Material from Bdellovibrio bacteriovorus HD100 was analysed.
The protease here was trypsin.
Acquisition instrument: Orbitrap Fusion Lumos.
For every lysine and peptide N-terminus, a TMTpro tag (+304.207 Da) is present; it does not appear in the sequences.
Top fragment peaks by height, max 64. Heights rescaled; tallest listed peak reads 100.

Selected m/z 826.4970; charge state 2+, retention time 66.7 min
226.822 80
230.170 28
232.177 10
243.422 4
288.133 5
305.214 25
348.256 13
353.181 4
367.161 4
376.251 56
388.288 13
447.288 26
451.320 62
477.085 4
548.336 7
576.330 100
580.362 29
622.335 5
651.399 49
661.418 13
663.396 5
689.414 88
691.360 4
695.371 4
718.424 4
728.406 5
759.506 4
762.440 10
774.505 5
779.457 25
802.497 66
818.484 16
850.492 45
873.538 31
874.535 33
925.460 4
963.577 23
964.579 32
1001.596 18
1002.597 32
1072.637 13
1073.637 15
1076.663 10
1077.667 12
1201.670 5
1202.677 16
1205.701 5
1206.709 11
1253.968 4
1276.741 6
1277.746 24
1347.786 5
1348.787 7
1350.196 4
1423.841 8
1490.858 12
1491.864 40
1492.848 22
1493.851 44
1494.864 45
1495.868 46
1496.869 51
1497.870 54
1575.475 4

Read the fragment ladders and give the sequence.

Precursor m/z 826.4970 at 2+ works out to 1650.979 Da neutral mass.

y ladder as read from the C-terminus, with water plus a proton (19.018) as the base:
y1 451.320: +432.302 = K(+304.21)
y2 580.362: +129.042 = E
y3 651.399: +71.037 = A
y4 779.457: +128.058 = Q
y5 850.492: +71.035 = A
y6 963.577: +113.085 = L/I
y7 1076.663: +113.086 = L/I
y8 1205.701: +129.038 = E
y9 1276.741: +71.040 = A
Remaining mass between the last y ion and MH+: 375.25 = A with the terminal +304.21

b series, N-terminal residue first, counted from a proton (1.007):
b1 376.251: +375.244 = A with the terminal +304.21
b2 447.288: +71.037 = A
b3 576.330: +129.042 = E
b4 689.414: +113.084 = L/I
b5 802.497: +113.083 = L/I
b6 873.538: +71.041 = A
b7 1001.596: +128.058 = Q
b8 1072.637: +71.041 = A
b9 1201.670: +129.033 = E
Beyond the last b ion, up to the whole peptide (MH+, less water): 432.31 = K(+304.21)

Peptide: AAEIIAQAEK | calculated mass: 1650.980 Da. Caveat: nothing in these steps tells L from I.

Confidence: near certain
Explained peaks: y1 (451.320) | y2 (580.362) | y3 (651.399) | y4 (779.457) | y5 (850.492) | y6 (963.577) | y7 (1076.663) | y8 (1205.701) | y9 (1276.741) | b1 (376.251) | b2 (447.288) | b3 (576.330) | b4 (689.414) | b5 (802.497) | b6 (873.538) | b7 (1001.596) | b8 (1072.637) | b9 (1201.670) | a1 (348.256) | a3 (548.336) | a4 (661.418) | a5 (774.505) | cleaved tag (305.214) | b6 13C (874.535) | b8 13C (1073.637) | y7 13C (1077.667)